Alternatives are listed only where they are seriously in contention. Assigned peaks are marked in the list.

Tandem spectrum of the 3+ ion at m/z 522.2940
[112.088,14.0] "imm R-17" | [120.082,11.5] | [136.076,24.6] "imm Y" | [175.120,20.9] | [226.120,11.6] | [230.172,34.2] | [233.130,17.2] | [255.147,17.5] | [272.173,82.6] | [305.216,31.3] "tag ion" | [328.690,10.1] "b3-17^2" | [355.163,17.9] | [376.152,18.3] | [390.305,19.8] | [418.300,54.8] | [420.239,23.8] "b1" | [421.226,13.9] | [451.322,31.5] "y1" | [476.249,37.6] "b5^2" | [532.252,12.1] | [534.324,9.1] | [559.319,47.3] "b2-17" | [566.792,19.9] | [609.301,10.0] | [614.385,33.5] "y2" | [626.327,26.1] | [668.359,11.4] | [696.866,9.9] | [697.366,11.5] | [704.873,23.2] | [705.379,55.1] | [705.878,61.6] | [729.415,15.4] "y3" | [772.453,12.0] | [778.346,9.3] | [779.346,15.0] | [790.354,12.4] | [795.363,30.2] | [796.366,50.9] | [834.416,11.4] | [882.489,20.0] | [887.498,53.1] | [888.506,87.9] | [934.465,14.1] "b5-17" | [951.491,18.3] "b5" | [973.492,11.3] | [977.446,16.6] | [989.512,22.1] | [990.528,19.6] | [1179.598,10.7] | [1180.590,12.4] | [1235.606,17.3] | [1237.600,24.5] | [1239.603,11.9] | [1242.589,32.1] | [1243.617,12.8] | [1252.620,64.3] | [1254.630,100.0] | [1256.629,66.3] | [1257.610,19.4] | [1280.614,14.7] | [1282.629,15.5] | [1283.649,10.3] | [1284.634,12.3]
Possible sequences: {"[TMTpro]-DRPYDYK[TMTpro]": "very strong"}
Chemical formula: C59[13C]14H111N13[15N]4O20; Mass error: +3.8 ppm; Bond coverage: 4 of 6; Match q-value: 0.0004; From protein: STE20-like serine/threonine-protein kinase (Slk, O54988); Location: 209-215; Neutral mass: 1563.860 Da; Stretches of unproven order: R2-Y4

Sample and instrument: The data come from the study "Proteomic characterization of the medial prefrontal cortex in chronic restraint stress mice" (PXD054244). Species sampled: Mus musculus. The protease here was trypsin. Run on Orbitrap Fusion Lumos.